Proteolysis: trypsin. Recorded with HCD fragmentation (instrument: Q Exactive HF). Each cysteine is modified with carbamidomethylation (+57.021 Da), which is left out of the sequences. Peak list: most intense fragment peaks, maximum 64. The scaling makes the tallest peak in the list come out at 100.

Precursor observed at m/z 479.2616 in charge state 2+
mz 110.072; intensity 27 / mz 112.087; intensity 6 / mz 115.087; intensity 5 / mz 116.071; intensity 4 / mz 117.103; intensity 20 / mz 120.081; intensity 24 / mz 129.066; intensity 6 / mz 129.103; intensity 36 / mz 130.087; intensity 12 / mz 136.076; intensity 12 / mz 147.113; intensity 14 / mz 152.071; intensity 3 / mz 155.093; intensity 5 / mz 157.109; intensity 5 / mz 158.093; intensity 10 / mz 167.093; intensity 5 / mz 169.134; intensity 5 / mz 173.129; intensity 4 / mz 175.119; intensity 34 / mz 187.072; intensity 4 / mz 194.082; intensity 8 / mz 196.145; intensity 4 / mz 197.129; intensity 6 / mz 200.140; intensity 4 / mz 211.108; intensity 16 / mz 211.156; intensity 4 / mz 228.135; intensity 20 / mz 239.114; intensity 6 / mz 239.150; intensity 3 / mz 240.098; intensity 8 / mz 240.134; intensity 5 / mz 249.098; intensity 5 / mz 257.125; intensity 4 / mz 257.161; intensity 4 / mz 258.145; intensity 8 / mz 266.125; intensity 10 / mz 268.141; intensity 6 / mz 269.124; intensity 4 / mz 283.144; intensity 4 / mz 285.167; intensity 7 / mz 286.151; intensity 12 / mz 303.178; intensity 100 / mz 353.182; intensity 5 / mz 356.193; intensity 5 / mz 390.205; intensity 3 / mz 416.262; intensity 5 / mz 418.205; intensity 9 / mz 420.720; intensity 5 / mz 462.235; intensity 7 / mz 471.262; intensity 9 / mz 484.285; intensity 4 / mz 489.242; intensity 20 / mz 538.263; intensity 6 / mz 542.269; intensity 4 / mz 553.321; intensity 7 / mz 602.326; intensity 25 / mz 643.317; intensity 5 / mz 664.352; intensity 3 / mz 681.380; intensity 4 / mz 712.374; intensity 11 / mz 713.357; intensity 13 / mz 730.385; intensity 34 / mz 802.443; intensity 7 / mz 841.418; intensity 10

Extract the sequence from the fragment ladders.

Precursor m/z 479.2616 at 2+ works out to 956.509 Da neutral mass.

y series, C-terminal end first, starting from the mass of water plus a proton (19.018):
y1 175.119: +156.101 = R
y2 303.178: +128.059 = Q
y3 418.205: +115.027 = D
y4 489.242: +71.037 = A
y5 602.326: +113.084 = L/I
y6 730.385: +128.059 = Q
Whole peptide (MH+) minus the last y ion: 227.13 = a gap that may be A + R, or L/I + N, or Q + V (this step gives no order)

b series read N-terminus first; origin at a proton (1.007):
b2 228.135: +227.128 = a gap that may be A + R, or L/I + N, or Q + V (this step gives no order)
b3 356.193: +128.058 = Q

So far the sequence reads [227.128 Da]QLADQR, with masses in place of the unread parts. Leu and Ile weigh the same, so both are written L.

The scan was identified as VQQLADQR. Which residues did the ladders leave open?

Gap 227.128 -> VQ (227.127)
Its calculated mass is 956.504 Da, and the precursor gives 956.509.

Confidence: firm
Annotation: y1 +R (175.119); y2 +Q (303.178); y3 +D (418.205); y4 +A (489.242); y5 +L (602.326); y6 +Q (730.385); b2 +VQ (228.135); b3 +Q (356.193); y1-H2O (157.109); y1-NH3 (158.093); y2-H2O (285.167); y2-NH3 (286.151); y6-H2O (712.374); y6-NH3 (713.357); y7-NH3 (841.418); y7-H2O^2 (420.720); b2-NH3 (211.108); a2 (200.140); int(AD) (187.072); int(QQ) (257.125); Imm-R-NH3 (112.087)